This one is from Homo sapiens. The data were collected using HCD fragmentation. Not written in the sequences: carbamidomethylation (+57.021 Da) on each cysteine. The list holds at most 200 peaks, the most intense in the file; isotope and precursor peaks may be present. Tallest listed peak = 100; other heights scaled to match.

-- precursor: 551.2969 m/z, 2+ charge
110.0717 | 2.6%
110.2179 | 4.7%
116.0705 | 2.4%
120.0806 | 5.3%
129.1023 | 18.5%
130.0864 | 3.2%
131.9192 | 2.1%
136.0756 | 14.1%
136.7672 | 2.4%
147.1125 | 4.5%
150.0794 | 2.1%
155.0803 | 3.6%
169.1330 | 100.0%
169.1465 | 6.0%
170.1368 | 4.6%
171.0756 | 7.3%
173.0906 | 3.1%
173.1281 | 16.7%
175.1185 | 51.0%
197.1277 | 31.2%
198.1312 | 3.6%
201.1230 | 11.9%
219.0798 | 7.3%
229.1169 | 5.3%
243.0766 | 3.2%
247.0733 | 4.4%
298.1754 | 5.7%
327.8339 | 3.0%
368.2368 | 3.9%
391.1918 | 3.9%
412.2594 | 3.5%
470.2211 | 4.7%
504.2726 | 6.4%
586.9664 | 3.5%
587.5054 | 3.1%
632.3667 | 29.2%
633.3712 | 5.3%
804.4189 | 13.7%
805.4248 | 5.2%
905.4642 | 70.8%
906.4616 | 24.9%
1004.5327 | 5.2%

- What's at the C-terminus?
  Arginine (R).

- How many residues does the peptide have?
  It has 10 residues.

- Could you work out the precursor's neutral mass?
  Neutral mass = 2 × (m/z − 1.00728) = 1100.579 Da.

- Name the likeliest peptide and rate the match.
  PVTGDKLTDR
Confidence: 99%

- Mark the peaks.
  169.1330 is a2, 170.1368 is a2 iso1, 173.1281 is VT-CO internal, 175.1185 is y1, 197.1277 is b2, 198.1312 is b2 iso1, 201.1230 is VT internal, 298.1754 is b3, 391.1918 is y3, 470.2211 is b5, 504.2726 is y4, 632.3667 is y5, 633.3712 is y5 iso1, 804.4189 is y7, 805.4248 is y7 iso1, 905.4642 is y8, 906.4616 is y8 iso1, 1004.5327 is y9

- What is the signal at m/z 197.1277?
  m/z 197.1277: b2, the first 2 residues (PV), charge 1+.

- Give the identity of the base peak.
  m/z 169.1330 corresponds to a2, i.e. the first 2 residues (PV), charge 1+, minus CO.

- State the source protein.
  Nitric oxide synthase-interacting protein (NOSIP, Q9Y314), residues 262 to 271.